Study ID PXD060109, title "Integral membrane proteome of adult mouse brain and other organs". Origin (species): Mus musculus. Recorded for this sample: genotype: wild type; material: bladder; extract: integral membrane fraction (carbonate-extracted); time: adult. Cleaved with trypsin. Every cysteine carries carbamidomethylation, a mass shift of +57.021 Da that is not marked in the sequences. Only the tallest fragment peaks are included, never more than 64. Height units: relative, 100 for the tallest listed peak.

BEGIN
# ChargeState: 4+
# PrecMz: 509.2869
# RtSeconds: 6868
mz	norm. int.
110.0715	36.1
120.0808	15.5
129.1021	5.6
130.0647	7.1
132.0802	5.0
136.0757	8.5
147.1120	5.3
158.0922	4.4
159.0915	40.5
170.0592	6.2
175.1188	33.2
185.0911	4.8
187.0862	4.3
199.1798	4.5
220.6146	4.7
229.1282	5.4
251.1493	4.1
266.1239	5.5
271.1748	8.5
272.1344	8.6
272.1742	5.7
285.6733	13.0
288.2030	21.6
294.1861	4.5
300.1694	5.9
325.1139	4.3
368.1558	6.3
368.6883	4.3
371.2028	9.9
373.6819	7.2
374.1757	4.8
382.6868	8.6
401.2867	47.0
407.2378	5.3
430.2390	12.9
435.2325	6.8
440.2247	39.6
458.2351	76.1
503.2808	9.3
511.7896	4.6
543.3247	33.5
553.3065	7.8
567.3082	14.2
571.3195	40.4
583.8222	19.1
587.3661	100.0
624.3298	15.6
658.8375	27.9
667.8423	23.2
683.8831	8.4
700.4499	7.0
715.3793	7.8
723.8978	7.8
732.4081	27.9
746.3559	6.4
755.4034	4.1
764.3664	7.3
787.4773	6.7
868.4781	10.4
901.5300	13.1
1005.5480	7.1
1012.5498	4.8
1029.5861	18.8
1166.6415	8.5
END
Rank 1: RDVSLPSLHQNSLWLLR (confidence 99%)
PTMs: none | Formula: C91H148N28O25 | Error: +0.7 ppm | Bonds covered: 15 of 16 | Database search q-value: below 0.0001 | Precursor neutral mass: 2033.118 Da | Order not fixed by the main ion series: R1-D2
Peaks accounted for:
mz,ion
110.07,imm. H
158.09,y(1)-NH3
159.09,imm. W
175.12,y(1)
185.09,PS internal
220.61,b(4)-H2O^2
251.15,LH internal
266.12,HQ internal
271.17,y(2)-NH3
272.13,b(2)
272.17,LW-CO internal
285.67,y(4)-NH3^2
288.20,y(2)
294.19,y(4)^2
300.17,LW internal
371.20,b(3)
401.29,y(3)
430.24,a(4)
435.23,PSLH internal
440.22,b(4)-H2O
458.24,b(4)
503.28,b(9)^2
543.32,a(5)
553.31,b(5)-H2O
567.31,b(10)^2
571.32,b(5)
583.82,y(9)^2
587.37,y(4)
624.33,b(11)^2
658.84,b(12)-H2O^2
667.84,b(12)^2
683.88,y(11)^2
700.45,y(5)
715.38,b(13)-H2O^2
723.90,y(12)-NH3^2
732.41,y(12)^2
755.40,b(7)
787.48,y(6)
901.53,y(7)
1005.55,b(9)
1012.55,y(8)-NH3
1029.59,y(8)
1166.64,y(9)